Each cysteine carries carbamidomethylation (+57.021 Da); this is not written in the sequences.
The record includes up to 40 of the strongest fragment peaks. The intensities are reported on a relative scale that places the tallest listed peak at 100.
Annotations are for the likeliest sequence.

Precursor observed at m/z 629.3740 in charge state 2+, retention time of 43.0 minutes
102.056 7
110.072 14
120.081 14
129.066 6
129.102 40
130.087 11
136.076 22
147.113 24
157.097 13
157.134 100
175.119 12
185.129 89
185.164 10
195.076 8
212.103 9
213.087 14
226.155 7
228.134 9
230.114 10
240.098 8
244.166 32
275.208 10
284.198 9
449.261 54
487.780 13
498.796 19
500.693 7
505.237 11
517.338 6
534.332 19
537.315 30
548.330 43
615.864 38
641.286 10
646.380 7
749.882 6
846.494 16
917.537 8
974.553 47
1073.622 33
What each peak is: y1 147.11; y2 275.21; y4 517.34; y5 646.38; y7 846.49; y8 917.54; y9 974.55; y9^2 487.78; y10 1073.62; y10^2 537.32; b2 185.13; b3 284.20; y1-H2O 129.10; y1-NH3 130.09; a2 157.13; GA internal 129.07; VG internal 157.10; VGA internal 228.13; Imm-E 102.06
Call: AIVGASLEEIKK (confidence 99%)
Modified residues: none | Error: -0.4 ppm | Observed mass: 1256.733 Da | Order not fixed by the main ion series: A1-I2, S6-L7, E9-I10

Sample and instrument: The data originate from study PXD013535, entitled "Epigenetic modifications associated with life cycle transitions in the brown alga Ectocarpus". The origin of the sample is Ectocarpus siliculosus. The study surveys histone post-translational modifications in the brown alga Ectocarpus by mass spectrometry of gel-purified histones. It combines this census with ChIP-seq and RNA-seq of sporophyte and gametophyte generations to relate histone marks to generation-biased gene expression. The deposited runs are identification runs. Conditions of this sample: strain: Ec32; material: histones from isolated nuclei; extract: acid-extracted histones, SDS-PAGE gel band, protease digest. The proteins were cleaved with trypsin. How were the spectra acquired? On Q Exactive HF-X, using HCD.